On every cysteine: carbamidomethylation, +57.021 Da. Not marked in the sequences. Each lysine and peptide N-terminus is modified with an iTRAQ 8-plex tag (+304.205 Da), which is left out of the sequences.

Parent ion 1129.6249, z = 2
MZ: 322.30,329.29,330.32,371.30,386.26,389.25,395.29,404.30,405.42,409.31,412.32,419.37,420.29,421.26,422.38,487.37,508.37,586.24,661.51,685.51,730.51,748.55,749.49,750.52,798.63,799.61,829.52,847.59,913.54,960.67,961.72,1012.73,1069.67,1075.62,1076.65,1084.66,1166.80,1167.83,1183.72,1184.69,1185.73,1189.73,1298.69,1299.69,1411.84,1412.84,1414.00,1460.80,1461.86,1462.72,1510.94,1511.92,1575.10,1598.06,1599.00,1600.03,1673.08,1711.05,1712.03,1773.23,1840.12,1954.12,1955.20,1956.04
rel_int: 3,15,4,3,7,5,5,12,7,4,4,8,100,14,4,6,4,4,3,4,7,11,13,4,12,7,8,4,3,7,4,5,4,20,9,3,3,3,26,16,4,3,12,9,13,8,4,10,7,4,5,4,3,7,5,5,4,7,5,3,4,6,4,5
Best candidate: DQLSVLDNGVDIVVGTPGR, 90%
Mods: only the fixed ones; Calculated monoisotopic mass: 2257.2221 Da; Error: +5.8 ppm; Intensity explained: 73%; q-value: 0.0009; Protein match: ATP-dependent RNA helicase DDX1 (Ddx1, Q641Y8); Location: 331-349; Neutral mass: 2257.235 Da
Matched peaks: 329.29 (y3), 412.32 (y4-H2O), 420.29 (b1), 421.26 (b1 13C), 487.37 (y5), 661.51 (b3), 685.51 (y7), 730.51 (b4-H2O), 748.55 (b4), 798.63 (y8), 829.52 (b5-H2O), 847.59 (b5), 913.54 (y9), 960.67 (b6), 961.72 (b6 13C), 1012.73 (y10), 1069.67 (y11), 1075.62 (b7), 1076.65 (b7 13C), 1166.80 (y12-NH3), 1183.72 (y12), 1184.69 (y12 13C), 1189.73 (b8), 1298.69 (y13), 1299.69 (y13 13C), 1411.84 (y14), 1412.84 (y14 13C), 1460.80 (b11), 1461.86 (b11 13C), 1510.94 (y15), 1511.92 (y15 13C), 1598.06 (y16), 1599.00 (y16 13C), 1673.08 (b13), 1711.05 (y17), 1712.03 (y17 13C)

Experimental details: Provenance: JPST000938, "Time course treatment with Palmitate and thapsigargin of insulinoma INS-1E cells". Species sampled: Rattus rattus. Recorded for this sample: material: INS-1E insulinoma cells; strain: INS-1E. Proteins were cut into peptides with trypsin. MS instrument: LTQ Orbitrap Velos | fragmentation: CID. Fragment masses are of low resolution, good to about 0.5 m/z.